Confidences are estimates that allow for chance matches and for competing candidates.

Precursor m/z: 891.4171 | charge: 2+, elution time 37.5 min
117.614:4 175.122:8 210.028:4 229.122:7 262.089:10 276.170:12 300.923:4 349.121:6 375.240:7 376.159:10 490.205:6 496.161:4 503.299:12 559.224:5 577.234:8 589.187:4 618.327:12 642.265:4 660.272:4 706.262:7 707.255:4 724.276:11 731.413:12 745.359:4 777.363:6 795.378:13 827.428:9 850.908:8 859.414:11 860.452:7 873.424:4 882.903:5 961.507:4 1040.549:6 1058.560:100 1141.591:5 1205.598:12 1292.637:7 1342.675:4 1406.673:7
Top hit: VEM(ox)NSM(ox)PTELDQVTR
Certainty: 99%
Elemental formula: C71H120N20O29S2
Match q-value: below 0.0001
Order not shown by the fragments: V1-E2
Assignments: 175.12: y1, 229.12: b2, 262.09: int M(ox)N, 276.17: y2, 349.12: int M(ox)NS, 375.24: y3, 376.16: b3, 490.21: b4, 496.16: int M(ox)NSM(ox), 503.30: y4, 559.22: b5-H2O, 577.23: b5, 618.33: y5, 660.27: b6-CH4SO, 706.26: b6-H2O, 724.28: b6, 731.41: y6, 745.36: y13-CH4SO²⁺, 777.36: y13²⁺, 859.41: prec-CH4SO²⁺, 860.45: y7, 882.90: prec-NH3²⁺, 961.51: y8, 1040.55: y9-H2O, 1058.56: y9, 1141.59: y10-CH4SO, 1205.60: y10, 1292.64: y11, 1342.68: y12-CH4SO, 1406.67: y12

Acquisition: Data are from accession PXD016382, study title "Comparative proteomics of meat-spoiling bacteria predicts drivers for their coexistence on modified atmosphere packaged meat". Recorded for this sample: material: bacterial cells; medium: meat simulation medium; time: exponential growth phase. The protease used was trypsin. Spectra were acquired by HCD fragmentation; the instrument was Q Exactive HF-X.